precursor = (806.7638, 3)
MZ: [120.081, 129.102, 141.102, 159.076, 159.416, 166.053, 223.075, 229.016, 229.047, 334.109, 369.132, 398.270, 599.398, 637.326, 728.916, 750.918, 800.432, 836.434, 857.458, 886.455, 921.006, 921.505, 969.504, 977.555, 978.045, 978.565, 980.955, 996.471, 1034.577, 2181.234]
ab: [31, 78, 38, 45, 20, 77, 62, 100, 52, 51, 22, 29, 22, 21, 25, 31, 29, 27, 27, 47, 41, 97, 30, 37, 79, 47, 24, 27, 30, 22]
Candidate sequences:
1. KGVITVKDGKTLNDELEIIEGM(ox)	0.60
Measured neutral mass: 2417.270 Da
Assignments: {"159.076": "y2-CH4SO", "166.053": "y1", "223.075": "y2", "334.109": "y3-H2O", "921.006": "b17^2+", "977.555": "b18^2+"}

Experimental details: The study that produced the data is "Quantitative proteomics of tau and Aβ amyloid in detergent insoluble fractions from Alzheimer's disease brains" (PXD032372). Origin (species): Homo sapiens. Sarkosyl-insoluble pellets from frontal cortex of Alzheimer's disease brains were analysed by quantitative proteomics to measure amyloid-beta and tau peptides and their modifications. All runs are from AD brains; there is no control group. Sample conditions: material: frontal cortex; clinical group: Alzheimer's disease. Cleavage enzyme: Lys-N. Tandem mass spectra were obtained on Orbitrap Eclipse by means of HCD fragmentation.